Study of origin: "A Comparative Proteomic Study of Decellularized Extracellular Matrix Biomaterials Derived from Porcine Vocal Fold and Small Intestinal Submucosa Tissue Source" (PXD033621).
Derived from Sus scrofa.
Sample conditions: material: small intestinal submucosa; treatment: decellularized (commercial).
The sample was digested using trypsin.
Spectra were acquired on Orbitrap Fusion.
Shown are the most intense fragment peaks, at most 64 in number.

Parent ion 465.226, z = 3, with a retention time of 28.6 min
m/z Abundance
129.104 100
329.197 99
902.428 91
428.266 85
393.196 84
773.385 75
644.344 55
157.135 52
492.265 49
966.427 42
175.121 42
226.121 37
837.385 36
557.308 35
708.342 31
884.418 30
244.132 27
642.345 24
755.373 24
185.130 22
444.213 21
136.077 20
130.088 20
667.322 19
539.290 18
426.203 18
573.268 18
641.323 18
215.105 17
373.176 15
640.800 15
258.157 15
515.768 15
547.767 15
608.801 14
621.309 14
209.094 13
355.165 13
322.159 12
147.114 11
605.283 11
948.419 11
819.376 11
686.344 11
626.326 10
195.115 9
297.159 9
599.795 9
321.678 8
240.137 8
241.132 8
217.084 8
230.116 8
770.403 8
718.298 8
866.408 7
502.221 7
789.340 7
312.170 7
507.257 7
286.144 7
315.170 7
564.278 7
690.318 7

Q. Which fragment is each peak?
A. 175.121 [y1 +R] | 322.159 [y2 +M[Oxidation]] | 393.196 [y3 +A] | 492.265 [y4 +V] | 621.309 [y5 +E] | 708.342 [y6 +S] | 837.385 [y7 +E] | 966.427 [y8 +E] | 547.767 [y9 2+ +K] | 605.283 [y10 2+ +D] | 640.800 [y11 2+ +A] | 185.130 [b2 +LA] | 686.344 [b6] | 902.428 [b8 +SE] | 258.157 [y2-CH4SO] | 329.197 [y3-CH4SO] | 428.266 [y4-CH4SO] | 557.308 [y5-CH4SO] | 644.344 [y6-CH4SO] | 773.385 [y7-CH4SO] | 819.376 [y7-H2O] | 948.419 [y8-H2O] | 515.768 [y9-CH4SO 2+] | 608.801 [y11-CH4SO 2+] | 539.290 [b5-H2O] | 755.373 [b7-H2O] | 157.135 [a2] | 315.170 [int ADK] | 355.165 [int DKE-H2O] | 373.176 [int DKE] | 444.213 [int ADKE] | 502.221 [int DKEE]

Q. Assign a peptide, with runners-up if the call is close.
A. LADKEESEVAM[Oxidation]R, probability 99%

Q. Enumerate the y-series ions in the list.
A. y1, y2, y3, y4, y5, y6, y7, y8, y9, y10 and y11.